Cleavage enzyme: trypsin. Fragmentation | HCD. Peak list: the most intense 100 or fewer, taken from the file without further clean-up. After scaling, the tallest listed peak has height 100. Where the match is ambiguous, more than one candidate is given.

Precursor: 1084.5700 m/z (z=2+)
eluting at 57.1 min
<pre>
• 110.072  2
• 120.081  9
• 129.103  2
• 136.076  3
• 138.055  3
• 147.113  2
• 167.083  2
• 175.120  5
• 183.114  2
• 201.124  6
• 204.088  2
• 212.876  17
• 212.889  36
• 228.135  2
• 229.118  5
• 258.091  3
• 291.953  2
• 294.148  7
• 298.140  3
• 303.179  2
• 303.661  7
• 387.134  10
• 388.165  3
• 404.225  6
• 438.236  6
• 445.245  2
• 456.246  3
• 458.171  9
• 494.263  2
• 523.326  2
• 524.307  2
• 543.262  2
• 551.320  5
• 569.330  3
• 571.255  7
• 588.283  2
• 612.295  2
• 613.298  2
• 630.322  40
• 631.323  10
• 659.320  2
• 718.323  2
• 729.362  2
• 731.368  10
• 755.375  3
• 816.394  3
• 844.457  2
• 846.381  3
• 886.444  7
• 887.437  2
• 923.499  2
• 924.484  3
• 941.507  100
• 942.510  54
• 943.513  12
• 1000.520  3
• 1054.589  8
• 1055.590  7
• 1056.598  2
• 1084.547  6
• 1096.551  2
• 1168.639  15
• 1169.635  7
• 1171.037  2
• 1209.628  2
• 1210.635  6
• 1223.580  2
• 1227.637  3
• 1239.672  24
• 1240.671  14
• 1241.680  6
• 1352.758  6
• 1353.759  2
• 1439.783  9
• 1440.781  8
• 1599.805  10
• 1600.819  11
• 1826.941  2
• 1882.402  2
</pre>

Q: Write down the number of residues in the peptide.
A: 20 residues.

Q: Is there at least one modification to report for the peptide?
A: Modified: yes (carbamidomethylation on C7).

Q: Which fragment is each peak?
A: 175.12 is y1 | 303.18 is y2 | 404.23 is y3 | 630.32 is y5 | 731.37 is y6 | 844.46 is y7 | 941.51 is y8 | 1054.59 is y9 | 1168.64 is y10 | 1239.67 is y11 | 1352.76 is y12 | 1439.78 is y13 | 1599.81 is y14 | 1826.94 is y17 | 229.12 is b2 | 456.25 is b5 | 569.33 is b6 | 729.36 is b7 | 816.39 is b8 | 1000.52 is b10 | 1227.64 is b12 | 923.50 is y8-H2O | 924.48 is y8-NH3 | 438.24 is b5-H2O | 551.32 is b6-H2O | 1096.55 is b11-H2O | 1209.63 is b12-H2O | 201.12 is a2 | 228.14 is int NI | 388.17 is int GGLC[Carbamidomethyl] | 631.32 is y5 M+1 | 942.51 is y8 M+1 | 943.51 is y8 M+2 | 1055.59 is y9 M+1 | 1056.60 is y9 M+2 | 1169.64 is y10 M+1 | 1240.67 is y11 M+1 | 1241.68 is y11 M+2 | 1353.76 is y12 M+1 | 1440.78 is y13 M+1 | 1600.82 is y14 M+1

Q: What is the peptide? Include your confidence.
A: EVIGGLC[Carbamidomethyl]SLANIPLTPETQR
Assignment confidence: 0.99
Not ruled out: none close

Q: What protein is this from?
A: Transcription factor AP-4 (TFAP4, Q01664, Homo sapiens), residues 23 to 42.